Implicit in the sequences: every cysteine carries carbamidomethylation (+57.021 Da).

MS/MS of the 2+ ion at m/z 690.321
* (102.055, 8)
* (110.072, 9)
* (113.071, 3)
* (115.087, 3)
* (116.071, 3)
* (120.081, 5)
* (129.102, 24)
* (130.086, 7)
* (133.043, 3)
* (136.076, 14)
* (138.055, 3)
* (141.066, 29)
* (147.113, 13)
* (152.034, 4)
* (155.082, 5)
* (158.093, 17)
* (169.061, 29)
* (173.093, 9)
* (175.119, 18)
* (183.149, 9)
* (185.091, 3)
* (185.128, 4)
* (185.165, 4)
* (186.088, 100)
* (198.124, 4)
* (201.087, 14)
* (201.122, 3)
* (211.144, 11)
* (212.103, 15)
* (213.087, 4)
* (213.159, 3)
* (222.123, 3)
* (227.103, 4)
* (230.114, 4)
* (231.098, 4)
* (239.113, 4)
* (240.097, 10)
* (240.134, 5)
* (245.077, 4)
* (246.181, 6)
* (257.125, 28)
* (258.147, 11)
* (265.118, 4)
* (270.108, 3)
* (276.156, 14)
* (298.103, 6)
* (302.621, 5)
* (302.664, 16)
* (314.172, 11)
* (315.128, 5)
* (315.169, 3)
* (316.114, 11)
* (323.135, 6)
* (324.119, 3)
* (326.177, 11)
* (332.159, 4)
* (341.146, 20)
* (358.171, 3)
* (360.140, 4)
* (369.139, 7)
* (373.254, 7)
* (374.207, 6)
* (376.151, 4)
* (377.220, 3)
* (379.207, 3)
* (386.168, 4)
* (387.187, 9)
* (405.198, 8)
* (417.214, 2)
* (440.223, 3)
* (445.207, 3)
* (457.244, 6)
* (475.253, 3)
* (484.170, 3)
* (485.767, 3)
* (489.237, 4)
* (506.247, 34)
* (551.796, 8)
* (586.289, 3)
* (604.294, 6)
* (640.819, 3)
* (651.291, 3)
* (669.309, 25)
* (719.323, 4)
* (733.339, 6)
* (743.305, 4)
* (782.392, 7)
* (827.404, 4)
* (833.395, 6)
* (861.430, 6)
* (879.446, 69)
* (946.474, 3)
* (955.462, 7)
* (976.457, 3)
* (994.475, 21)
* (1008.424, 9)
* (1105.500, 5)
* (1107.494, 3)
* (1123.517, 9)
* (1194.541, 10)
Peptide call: ANAEDPLYTEEK
Match confidence: secure
Could also be: none
Elemental formula: C59H90N14O24; Matched intensity: 67%; Bonds covered: 10 of 11; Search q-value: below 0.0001; Protein's organism: Echinococcus multilocularis; Neutral mass: 1378.627 Da; Order taken from the database: A1-N2
Fragment assignments: 186.088 b2; 879.446 y7; 506.247 y4; 169.061 b2-NH3; 257.125 b3; 669.309 y5; 129.102 y1-H2O; 994.475 y8; 158.093 a2; 201.087 int(AE); 136.076 immonium Y; 276.156 y2; 147.113 y1; 316.114 int(AED); 211.144 int(PL); 258.147 y2-H2O; 240.097 b3-NH3; 1194.541 y10; 1123.517 y9; 173.093 int(AE-CO); 183.149 int(PL-CO); 387.187 y3-H2O; 405.198 y3; 102.055 immonium E; 782.392 y6; 130.086 y1-NH3; 369.139 b4-NH3; 374.207 int(PLY); 298.103 int(AED-H2O); 861.430 y7-H2O; 733.339 int(PLYTEE); 604.294 int(PLYTE); 315.128 int(NAE); 1105.500 y9-H2O; 239.113 b3-H2O; 360.140 int(TEE); 489.237 int(DPLY); 265.118 int(YT); 245.077 int(ED); 213.087 int(DP); 386.168 b4; 231.098 int(TE); 976.457 y8-H2O; 484.170 b5-NH3; 358.171 a4; 651.291 y5-H2O; 440.223 y7++; 475.253 int(PLYT); 185.091 int(DP-CO)
Probable second peptide in the scan: YDRISEEDVVR (2+), giving 175.119 y1; 373.254 y3; 833.395 y7; 1008.424 b8; 1107.494 b9

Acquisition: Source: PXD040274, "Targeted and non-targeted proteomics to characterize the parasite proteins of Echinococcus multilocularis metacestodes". Sampled organism(s): Echinococcus multilocularis. Enzyme: trypsin. Fragmentation by HCD.